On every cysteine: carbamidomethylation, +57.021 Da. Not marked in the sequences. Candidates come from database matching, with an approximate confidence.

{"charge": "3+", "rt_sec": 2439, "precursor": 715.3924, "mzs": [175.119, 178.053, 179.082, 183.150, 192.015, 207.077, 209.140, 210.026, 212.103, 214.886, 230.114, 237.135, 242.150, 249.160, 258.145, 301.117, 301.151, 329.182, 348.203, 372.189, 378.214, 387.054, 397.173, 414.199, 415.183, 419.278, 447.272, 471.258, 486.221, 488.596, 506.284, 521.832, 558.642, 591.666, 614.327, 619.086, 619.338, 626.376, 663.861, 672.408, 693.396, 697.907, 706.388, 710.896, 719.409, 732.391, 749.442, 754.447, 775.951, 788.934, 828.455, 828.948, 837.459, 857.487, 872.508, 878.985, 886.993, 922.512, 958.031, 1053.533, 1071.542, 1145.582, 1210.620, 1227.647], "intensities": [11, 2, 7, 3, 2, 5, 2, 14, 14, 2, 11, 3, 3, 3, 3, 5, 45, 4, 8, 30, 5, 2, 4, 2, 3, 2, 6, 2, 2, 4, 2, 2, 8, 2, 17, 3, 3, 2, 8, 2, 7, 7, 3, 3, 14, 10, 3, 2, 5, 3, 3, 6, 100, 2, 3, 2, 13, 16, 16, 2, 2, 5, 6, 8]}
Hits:
#1 [Carbamyl]-SVAAVPLHVPEEGLGVNTRR (0.90)
Modifications: carbamylation on the N-terminus | Elemental formula: C92H154N30O29 | Explained intensity: 69% | Bonds covered: 10 of 19 | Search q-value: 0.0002 | From protein: Bifunctional protein GlmU (glmU, A0A0S4KVV4) | Residues: 246-265 | Protein's organism: Candidatus Nitrospira | Order not shown by the fragments: S1-V2, P10-E12, G13-R19
Interpreted peaks: 175.119 is y1; 209.140 is HV-CO internal; 212.103 is b2-H2O; 230.114 is b2; 237.135 is HV internal; 242.150 is VAA internal; 301.151 is b3; 348.203 is PLH internal; 372.189 is b4; 447.272 is VPLH internal; 471.258 is b5; 614.327 is y11^2+; 663.861 is y12^2+; 732.391 is y13^2+; 788.934 is y14^2+; 828.455 is y15-H2O^2+; 828.948 is y15-NH3^2+; 837.459 is y15^2+; 872.508 is y8; 886.993 is y16^2+; 922.512 is y17^2+; 958.031 is y18^2+; 1210.620 is y11-NH3; 1227.647 is y11

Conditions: Biological source: Candidatus Nitrospira inopinata. Digestion of the proteins employed trypsin. Note that the data were acquired on Q Exactive HF with HCD fragmentation.